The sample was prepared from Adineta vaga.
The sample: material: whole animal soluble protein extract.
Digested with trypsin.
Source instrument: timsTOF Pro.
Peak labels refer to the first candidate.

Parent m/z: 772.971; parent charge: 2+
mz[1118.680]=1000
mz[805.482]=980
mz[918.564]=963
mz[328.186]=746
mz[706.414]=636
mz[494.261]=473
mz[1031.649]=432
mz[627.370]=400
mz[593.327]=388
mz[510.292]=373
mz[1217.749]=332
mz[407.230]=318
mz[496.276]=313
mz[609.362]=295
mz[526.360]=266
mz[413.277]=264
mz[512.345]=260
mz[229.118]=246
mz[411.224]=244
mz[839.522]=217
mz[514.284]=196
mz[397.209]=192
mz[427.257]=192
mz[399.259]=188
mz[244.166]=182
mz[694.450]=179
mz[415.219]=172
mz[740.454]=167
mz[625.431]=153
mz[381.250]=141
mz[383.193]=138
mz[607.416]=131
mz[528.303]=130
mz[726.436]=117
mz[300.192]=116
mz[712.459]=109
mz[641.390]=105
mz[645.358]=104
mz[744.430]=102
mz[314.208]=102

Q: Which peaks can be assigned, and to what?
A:
y2 244.166
y3 407.230
y4 494.261
y5 593.327
y6 706.414
y7 805.482
y8 918.564
y9 1031.649
y10 1118.680
y11 1217.749
b2 229.118
b3 328.186
b4 427.257
b5 514.284
b6 627.370
b7 740.454
b8 839.522
b5-H2O 496.276
b6-H2O 609.362
a3 300.192
a4 399.259
a7 712.459
int SLI 314.208
int VSLI 413.277

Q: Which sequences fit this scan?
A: IDVVSLIVLVSYPK
Confidence in the match: 99%

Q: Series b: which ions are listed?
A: b2, b3, b4, b5, b6, b7 and b8.

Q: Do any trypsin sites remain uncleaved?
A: No.

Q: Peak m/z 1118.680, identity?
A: At m/z 1118.680: y10, corresponding to the last 10 residues (SLIVLVSYPK), charge 1+.

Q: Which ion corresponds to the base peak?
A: At m/z 1118.680 the ion is y10, which denotes the last 10 residues (SLIVLVSYPK), charge 1+.